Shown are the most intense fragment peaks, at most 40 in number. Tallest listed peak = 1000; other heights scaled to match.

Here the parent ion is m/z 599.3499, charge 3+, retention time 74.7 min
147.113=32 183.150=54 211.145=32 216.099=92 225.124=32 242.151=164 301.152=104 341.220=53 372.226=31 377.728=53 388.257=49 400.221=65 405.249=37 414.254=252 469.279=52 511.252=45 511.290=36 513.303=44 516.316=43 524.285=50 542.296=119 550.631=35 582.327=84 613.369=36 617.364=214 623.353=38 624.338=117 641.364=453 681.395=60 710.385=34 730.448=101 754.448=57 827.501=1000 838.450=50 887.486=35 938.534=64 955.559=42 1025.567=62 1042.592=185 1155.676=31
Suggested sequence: LQVSNVLSQPLTQAAVK
Match confidence: high, 99%
Mods: none | Molecular formula: C79H138N22O25 | Calculated mass: 1795.0203 Da | Precursor mass error: +4.2 ppm | Bonds covered: 12 of 16 | Taxon: Cricetulus griseus | Measured neutral mass: 1795.028 Da
Fragment annotation: y1 147.113, internal PL-28 183.150, internal PL 211.145, internal SQ 216.099, b2-17 225.124, b2 242.151, internal VSN 301.152, b3 341.220, y4 388.257, internal VSNV 400.221, y8-18^2 405.249, y8^2 414.254, y9-18^2 469.279, internal PLTQA 511.290, y5 516.316, b5-18 524.285, b5 542.296, internal PLTQAA 582.327, a6 613.369, y6 617.364, b6-18 623.353, b6-17 624.338, b6 641.364, y7 730.448, b7 754.448, y8 827.501, y9-17 938.534, y9 955.559, y10-17 1025.567, y10 1042.592, y11 1155.676

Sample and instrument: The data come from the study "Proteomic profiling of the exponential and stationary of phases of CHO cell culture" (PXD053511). Sample species: Cricetulus griseus. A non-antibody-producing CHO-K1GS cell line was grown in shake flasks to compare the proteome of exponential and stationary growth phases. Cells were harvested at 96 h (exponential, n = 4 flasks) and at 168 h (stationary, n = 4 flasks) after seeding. Protease used: trypsin. Measured on Orbitrap Eclipse (HCD).